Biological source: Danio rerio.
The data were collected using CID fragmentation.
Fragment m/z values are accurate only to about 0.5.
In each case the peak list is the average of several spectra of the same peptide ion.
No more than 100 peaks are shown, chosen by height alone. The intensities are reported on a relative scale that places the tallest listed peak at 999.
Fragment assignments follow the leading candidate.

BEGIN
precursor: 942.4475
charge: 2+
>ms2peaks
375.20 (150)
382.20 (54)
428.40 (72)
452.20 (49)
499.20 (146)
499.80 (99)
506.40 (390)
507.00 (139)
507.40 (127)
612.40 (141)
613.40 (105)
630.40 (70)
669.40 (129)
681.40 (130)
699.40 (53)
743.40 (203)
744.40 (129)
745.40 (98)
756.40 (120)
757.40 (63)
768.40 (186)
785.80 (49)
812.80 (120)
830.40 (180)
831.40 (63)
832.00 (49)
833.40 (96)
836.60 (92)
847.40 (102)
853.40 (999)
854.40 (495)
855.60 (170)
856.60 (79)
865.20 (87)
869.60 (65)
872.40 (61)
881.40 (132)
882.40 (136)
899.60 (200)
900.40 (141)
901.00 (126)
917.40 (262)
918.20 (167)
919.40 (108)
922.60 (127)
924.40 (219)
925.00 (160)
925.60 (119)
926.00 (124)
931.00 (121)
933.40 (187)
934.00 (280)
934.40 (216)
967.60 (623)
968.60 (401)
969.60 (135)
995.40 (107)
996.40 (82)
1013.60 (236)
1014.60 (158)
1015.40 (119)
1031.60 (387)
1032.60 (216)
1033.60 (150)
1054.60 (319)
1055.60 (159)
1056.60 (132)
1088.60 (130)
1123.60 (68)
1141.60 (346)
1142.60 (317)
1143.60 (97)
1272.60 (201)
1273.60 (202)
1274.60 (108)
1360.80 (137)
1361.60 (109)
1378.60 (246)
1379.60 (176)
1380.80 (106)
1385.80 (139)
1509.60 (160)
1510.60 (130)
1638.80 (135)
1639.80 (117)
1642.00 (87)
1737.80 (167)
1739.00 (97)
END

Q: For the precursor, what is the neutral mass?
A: (m/z − 1.00728) × 2 = 1882.880 Da.

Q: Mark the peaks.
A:
| m/z | ion |
|---|---|
| 375.20 | y3 |
| 382.20 | b5-H2O |
| 499.20 | b6 |
| 506.40 | y4 |
| 612.40 | b7 |
| 669.40 | y5 |
| 743.40 | b8 |
| 756.40 | y6 |
| 757.40 | y6+i |
| 830.40 | b9 |
| 831.40 | b9+i |
| 853.40 | y7 |
| 854.40 | y7+i |
| 899.60 | b10-H2O |
| 900.40 | b10-H2O+i |
| 917.40 | b10 |
| 933.40 | precursor-H2O^2 |
| 967.60 | y8 |
| 968.60 | y8+i |
| 1013.60 | b11-H2O |
| 1014.60 | b11-H2O+i |
| 1031.60 | b11 |
| 1032.60 | b11+i |
| 1054.60 | y9 |
| 1055.60 | y9+i |
| 1123.60 | y10-H2O |
| 1141.60 | y10 |
| 1142.60 | y10+i |
| 1272.60 | y11 |
| 1273.60 | y11+i |
| 1360.80 | b14-H2O |
| 1378.60 | b14 |
| 1379.60 | b14+i |
| 1385.80 | y12 |
| 1509.60 | b15 |
| 1510.60 | b15+i |
| 1638.80 | b16 |
| 1639.80 | b16+i |
| 1737.80 | b17 |
| 1739.00 | b17+i |

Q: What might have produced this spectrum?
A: AAAADVIMSSNPSYMEVK (99%)